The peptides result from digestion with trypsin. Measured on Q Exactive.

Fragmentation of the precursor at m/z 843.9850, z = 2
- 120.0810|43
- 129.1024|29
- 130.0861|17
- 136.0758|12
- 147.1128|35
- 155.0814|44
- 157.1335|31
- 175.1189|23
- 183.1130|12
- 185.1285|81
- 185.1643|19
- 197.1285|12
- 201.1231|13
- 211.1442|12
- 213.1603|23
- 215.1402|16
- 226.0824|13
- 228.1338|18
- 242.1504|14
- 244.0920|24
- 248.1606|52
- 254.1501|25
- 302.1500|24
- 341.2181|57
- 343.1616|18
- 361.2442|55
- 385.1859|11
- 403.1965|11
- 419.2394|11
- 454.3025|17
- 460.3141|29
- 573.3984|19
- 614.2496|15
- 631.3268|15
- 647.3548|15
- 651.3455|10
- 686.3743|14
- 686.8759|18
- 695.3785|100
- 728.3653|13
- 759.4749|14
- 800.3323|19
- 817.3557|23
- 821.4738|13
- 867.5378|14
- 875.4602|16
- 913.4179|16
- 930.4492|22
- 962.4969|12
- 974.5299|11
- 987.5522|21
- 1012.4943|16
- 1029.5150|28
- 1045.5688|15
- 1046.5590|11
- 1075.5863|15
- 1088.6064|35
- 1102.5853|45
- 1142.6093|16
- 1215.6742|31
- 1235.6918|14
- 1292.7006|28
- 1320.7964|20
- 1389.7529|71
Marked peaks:
147.1128	y1 +K
248.1606	y2 +T
361.2442	y3 +L
460.3141	y4 +V
573.3984	y5 +L
759.4749	y6 +W
987.5522	y8 +NN
1088.6064	y9 +T
1235.6918	y10 +F
1292.7006	y11 +G
1389.7529	y12 +P
695.3785	y12(2+)
185.1285	b2 +LA
129.1024	y1-H2O
130.0861	y1-NH3
686.3743	y12-H2O(2+)
686.8759	y12-NH3(2+)
157.1335	a2
155.0814	internal PG
185.1643	internal LV-CO
197.1285	internal LT-H2O
211.1442	internal IP
213.1603	internal LV
215.1402	internal LT
302.1500	internal PGF
403.1965	internal PGFT
120.0810	Imm-F
Sequences that fit:
- LAIPGFTNNWLVLTK 99%
Theoretical neutral mass: 1685.9505 Da
Precursor mass error: +2.9 ppm
Intensity explained: 56%
Bond coverage: 12 of 14
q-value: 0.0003
Measured neutral mass: 1685.955 Da